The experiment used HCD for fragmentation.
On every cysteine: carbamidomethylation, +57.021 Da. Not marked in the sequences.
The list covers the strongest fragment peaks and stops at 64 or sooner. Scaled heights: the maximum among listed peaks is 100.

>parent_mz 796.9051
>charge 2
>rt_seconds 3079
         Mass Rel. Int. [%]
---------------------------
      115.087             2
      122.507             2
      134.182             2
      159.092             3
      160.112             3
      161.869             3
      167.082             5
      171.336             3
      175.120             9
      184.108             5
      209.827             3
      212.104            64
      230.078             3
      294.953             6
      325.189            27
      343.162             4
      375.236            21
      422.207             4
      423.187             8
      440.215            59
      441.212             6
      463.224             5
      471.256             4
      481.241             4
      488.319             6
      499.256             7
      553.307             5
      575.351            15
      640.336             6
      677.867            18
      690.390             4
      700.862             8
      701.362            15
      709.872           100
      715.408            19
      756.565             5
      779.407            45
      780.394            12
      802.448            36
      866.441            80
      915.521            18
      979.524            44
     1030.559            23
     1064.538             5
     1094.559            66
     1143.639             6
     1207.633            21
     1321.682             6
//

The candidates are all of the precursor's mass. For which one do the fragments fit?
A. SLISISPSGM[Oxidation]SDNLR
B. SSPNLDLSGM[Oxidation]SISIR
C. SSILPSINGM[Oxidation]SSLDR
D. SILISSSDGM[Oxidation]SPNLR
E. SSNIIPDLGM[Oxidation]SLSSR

The answer is B, SSPNLDLSGM[Oxidation]SISIR.

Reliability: 99%
Annotated peaks:
175.12	y1
184.11	internal PN-CO
212.10	internal PN
325.19	internal PNL
343.16	internal NLD
375.24	y3
440.22	internal PNLD
471.26	a5
481.24	b5-H2O
488.32	y4
499.26	b5
575.35	y5
640.34	internal PNLDLS
677.87	y13-CH4SO++
700.86	y13-H2O++
701.36	y13-NH3++
709.87	y13++
715.41	y7-CH4SO
779.41	y7
802.45	y8-CH4SO
866.44	y8
979.52	y9
1030.56	y10-CH4SO
1094.56	y10
1143.64	y11-CH4SO
1207.63	y11
1321.68	y12